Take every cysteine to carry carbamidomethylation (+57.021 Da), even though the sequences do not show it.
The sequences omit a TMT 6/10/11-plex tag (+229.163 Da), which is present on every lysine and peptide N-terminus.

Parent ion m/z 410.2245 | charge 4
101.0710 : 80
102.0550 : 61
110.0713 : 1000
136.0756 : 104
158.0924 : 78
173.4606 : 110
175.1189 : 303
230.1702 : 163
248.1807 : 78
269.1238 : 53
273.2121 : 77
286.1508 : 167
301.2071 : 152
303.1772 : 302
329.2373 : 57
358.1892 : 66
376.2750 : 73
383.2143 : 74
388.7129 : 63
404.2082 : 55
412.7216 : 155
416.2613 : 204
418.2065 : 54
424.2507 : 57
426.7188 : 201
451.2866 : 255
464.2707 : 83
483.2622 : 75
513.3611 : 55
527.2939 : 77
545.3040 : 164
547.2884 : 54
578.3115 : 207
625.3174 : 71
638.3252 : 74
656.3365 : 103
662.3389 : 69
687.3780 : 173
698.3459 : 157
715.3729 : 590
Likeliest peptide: AYNHHIQELQR
Confidence: 99%
PTMs: only the fixed ones
Molecular formula: C69[13C]4H113N22[15N]O20
Matched intensity: 78%
Bond coverage: 10 of 10
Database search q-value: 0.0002
Protein: Vacuolar protein sorting-associated protein 18 homolog (VPS18, Q9P253)
Location: 811-821
Neutral mass: 1636.869 Da
Residues whose order the peaks leave open: none
Ion assignments: 101.0710 [Imm-Q], 102.0550 [Imm-E], 110.0713 [Imm-H], 136.0756 [Imm-Y], 158.0924 [y1-NH3], 175.1189 [y1], 230.1702 [intact tag], 273.2121 [a1], 286.1508 [y2-NH3], 301.2071 [b1], 303.1772 [y2], 358.1892 [b4++], 416.2613 [y3], 418.2065 [b5-NH3++], 426.7188 [b5++], 464.2707 [b2], 483.2622 [b6++], 527.2939 [y4-H2O], 545.3040 [y4], 547.2884 [b7++], 578.3115 [b3], 656.3365 [y5-NH3], 687.3780 [a4], 698.3459 [b4-NH3], 715.3729 [b4]

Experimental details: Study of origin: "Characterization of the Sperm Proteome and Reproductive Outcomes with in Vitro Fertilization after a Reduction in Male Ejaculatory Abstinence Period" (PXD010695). Source organism: Homo sapiens. Recorded for this sample: material: sperm from semen; clinical group: normal. Protease used: trypsin. Instrument = Orbitrap Fusion; fragmentation = HCD.